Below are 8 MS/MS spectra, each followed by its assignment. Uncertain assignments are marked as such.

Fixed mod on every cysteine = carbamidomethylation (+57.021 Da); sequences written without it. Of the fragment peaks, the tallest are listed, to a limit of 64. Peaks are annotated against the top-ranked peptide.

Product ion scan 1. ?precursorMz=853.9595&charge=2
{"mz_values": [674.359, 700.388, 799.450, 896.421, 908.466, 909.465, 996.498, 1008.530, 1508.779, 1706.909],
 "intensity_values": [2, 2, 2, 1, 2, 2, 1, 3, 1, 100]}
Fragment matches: y5 = 674.359, y7 = 908.466, b5 = 700.388, b6 = 799.450, parent = 1706.909, y7 M+1 = 909.465
Proposed sequence: LKDK[hydroxyisobutyryl]EVSFWAELR
Posterior probability: 0.20
Lower-ranked matches: LK[hydroxyisobutyryl]DKEVSFWAELR (prob. 0.15); other (prob. 0.65)
The doubt is over which residue is modified.

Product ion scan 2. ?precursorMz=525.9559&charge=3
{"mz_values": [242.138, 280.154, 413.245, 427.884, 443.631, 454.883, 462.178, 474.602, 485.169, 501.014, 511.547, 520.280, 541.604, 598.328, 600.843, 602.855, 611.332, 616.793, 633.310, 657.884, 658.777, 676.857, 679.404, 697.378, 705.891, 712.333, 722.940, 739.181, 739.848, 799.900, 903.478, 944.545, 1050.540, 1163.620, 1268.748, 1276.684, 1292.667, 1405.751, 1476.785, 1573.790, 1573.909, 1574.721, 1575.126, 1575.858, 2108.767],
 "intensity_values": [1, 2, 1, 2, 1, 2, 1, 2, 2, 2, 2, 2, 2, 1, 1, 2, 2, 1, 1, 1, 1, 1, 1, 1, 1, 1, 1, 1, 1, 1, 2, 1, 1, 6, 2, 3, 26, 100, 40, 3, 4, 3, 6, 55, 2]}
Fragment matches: y6 = 903.478, y7 = 1050.540, y8 = 1163.620, y9 = 1292.667, y10 = 1405.751, y11 = 1476.785, b4 = 413.245, parent-NH3^3 = 520.280, parent = 1575.858
Proposed sequence: VALEIFQHNK[hydroxyisobutyryl]YK
Posterior probability: 0.75
Lower-ranked matches: VALEIFQHNKYK[hydroxyisobutyryl] (prob. 0.10)
The doubt is over which residue is modified.

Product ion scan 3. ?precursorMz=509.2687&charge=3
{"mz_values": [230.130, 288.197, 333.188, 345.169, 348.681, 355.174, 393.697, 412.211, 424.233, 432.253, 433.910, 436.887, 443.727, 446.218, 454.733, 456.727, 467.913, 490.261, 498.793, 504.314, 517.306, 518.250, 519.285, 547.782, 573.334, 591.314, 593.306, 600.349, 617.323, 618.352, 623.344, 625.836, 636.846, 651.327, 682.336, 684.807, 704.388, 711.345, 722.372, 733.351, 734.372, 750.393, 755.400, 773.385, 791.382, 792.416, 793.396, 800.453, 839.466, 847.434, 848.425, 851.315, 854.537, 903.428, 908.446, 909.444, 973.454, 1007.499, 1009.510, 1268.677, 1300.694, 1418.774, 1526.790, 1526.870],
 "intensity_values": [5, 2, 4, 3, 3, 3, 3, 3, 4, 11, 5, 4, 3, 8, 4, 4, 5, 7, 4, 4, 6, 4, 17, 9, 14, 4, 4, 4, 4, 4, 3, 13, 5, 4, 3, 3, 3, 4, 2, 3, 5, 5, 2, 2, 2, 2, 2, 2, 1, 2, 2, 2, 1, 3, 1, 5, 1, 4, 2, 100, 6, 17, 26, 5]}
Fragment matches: y3 = 333.188, y4 = 432.253, y5 = 519.285, y6 = 618.352, y11 = 1268.677, b3 = 355.174, b7 = 908.446, b7^2 = 454.733, b8 = 1007.499, b9^2 = 547.782, y6-H2O = 600.349, y11-H2O^2 = 625.836, b7-NH3^2 = 446.218, a2 = 230.130, int(PHMAK[hydroxyisobutyryl]) = 651.327, int(PHMAK[hydroxyisobutyryl]V) = 750.393
Proposed sequence: AWPHMAK[hydroxyisobutyryl]VSVTGR
Posterior probability: 0.85
Lower-ranked matches: other (prob. 0.15)
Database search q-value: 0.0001

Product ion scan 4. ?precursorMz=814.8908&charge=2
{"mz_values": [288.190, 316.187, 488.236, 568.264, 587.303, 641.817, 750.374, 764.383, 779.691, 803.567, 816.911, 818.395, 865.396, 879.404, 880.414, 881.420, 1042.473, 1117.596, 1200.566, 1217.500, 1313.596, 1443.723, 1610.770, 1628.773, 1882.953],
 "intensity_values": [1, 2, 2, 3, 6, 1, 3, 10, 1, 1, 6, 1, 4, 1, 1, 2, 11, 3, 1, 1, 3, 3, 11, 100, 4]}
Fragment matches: y4 = 568.264, y6 = 764.383, y7 = 879.404, y8 = 1042.473, y11 = 1313.596, b2 = 316.187, b4 = 488.236, b5 = 587.303, b6 = 750.374, b7 = 865.396, a2 = 288.190, parent = 1628.773, y7 M+1 = 880.414
Proposed sequence: K[hydroxyisobutyryl]TDGVYDPVEYEK
Posterior probability: 0.90
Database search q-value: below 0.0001

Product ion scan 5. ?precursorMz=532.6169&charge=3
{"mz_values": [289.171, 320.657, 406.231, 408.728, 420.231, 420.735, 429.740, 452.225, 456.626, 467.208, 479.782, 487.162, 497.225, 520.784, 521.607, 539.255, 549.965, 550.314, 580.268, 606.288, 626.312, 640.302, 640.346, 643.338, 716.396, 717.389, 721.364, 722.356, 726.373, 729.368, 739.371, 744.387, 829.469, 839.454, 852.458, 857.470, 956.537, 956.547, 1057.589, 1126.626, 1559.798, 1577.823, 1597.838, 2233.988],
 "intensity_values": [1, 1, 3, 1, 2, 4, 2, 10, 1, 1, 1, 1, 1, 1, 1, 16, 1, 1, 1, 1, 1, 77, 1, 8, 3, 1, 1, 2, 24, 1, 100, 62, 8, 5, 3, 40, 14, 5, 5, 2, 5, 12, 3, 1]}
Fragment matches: y3 = 452.225, y4 = 539.255, y5 = 640.302, y5^2 = 320.657, y6 = 739.371, y7 = 852.458, b5 = 643.338, b6 = 744.387, b7 = 857.470, b8 = 956.537, b9 = 1057.589, y6-H2O = 721.364, b5-NH3 = 626.312, b6-H2O = 726.373, b7-H2O = 839.454, b7-H2O^2 = 420.231, b9-NH3^2 = 520.784, a6 = 716.396
Proposed sequence: KGEK[hydroxyisobutyryl]NTIVTSYNR
Posterior probability: 0.65
Lower-ranked matches: K[hydroxyisobutyryl]GEKNTIVTSYNR (prob. 0.20)
The doubt is over which residue is modified.

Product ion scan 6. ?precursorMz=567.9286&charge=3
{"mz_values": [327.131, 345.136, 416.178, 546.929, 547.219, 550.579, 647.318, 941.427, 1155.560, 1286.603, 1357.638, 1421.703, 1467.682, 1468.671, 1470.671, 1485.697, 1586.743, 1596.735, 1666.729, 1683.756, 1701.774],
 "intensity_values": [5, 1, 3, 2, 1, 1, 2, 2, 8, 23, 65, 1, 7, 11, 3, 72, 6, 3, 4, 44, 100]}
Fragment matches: y7 = 941.427, y8 = 1155.560, y9 = 1286.603, y10 = 1357.638, y11 = 1485.697, y12 = 1586.743, b3 = 345.136, b4 = 416.178, b5 = 547.219, y11-CH4SO = 1421.703, y11-H2O = 1467.682, y11-NH3 = 1468.671, b3-H2O = 327.131, parent = 1701.774
Proposed sequence: DTQAMK[hydroxyisobutyryl]EM[Oxidation]HFHPK
Posterior probability: 0.90
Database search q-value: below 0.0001

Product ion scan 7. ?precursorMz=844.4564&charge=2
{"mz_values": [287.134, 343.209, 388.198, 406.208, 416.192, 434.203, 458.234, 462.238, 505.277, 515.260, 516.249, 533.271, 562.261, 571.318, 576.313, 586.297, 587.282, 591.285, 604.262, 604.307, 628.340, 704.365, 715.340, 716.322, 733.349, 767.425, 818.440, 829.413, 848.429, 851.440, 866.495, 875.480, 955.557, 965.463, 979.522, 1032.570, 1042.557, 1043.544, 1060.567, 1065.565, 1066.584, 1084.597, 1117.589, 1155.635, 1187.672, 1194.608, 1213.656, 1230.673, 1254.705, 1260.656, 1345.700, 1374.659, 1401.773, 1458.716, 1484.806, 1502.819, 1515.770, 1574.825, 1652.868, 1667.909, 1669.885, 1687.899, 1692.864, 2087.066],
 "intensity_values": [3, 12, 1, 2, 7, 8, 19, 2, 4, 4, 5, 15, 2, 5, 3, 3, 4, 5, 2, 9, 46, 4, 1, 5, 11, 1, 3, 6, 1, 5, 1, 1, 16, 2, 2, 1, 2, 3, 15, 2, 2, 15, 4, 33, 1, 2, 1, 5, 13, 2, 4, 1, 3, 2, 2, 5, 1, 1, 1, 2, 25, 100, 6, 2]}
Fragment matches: y3 = 343.209, y4 = 458.234, y5 = 571.318, y6 = 628.340, y8 = 955.557, y9 = 1084.597, y10 = 1155.635, y11 = 1254.705, y12 = 1401.773, y13 = 1502.819, b3 = 287.134, b4 = 434.203, b5 = 533.271, b6 = 604.307, b7 = 733.349, b9 = 1060.567, b10 = 1117.589, b11 = 1230.673, b12 = 1345.700, y9-H2O = 1066.584, y13-H2O = 1484.806, b4-H2O = 416.192, b5-H2O = 515.260, b5-NH3 = 516.249, b6-H2O = 586.297, b6-NH3 = 587.282, b7-H2O = 715.340, b7-NH3 = 716.322, b8-NH3 = 829.413, b9-H2O = 1042.557, b9-NH3 = 1043.544, a4 = 406.208, a5 = 505.277, a6 = 576.313, a9 = 1032.570, parent = 1687.899, int(NTFV) = 462.238
Proposed sequence: ANTFVAELK[hydroxyisobutyryl]GLDPAR
Posterior probability: 0.90
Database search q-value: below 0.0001

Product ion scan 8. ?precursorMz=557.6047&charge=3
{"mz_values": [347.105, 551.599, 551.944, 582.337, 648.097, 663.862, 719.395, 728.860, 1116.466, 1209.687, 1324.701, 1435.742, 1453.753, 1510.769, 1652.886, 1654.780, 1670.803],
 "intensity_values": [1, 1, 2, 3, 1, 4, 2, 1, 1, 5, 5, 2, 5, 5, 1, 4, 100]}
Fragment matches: y4 = 582.337, y5 = 719.395, y8 = 1209.687, y9 = 1324.701, y10 = 1453.753, y11 = 1510.769, b3 = 347.105, y10-H2O = 1435.742, parent-H2O^3 = 551.599, parent = 1670.803
Proposed sequence: CGEDYK[hydroxyisobutyryl]LHFIFR
Posterior probability: 0.85
Lower-ranked matches: other (prob. 0.15)
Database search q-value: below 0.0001

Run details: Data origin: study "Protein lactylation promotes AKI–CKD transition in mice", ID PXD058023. Sample origin: Mus musculus. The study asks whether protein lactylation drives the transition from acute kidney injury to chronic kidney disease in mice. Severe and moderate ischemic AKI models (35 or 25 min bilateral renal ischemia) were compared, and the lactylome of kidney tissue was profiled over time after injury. Kidney tissue ground in liquid nitrogen and lysed in 8 M urea with deacetylase inhibitors (NAM, TSA). Proteins reduced with DTT, alkylated with iodoacetamide and digested with trypsin. Lactyl-lysine peptides enriched, analysed by LC-MS/MS on a timsTOF Pro. The peptides come from proteins digested with trypsin. The instrument used was timsTOF Pro. Peaks come from MaxQuant's processed lists, in which most multiply charged fragments are given as 1+.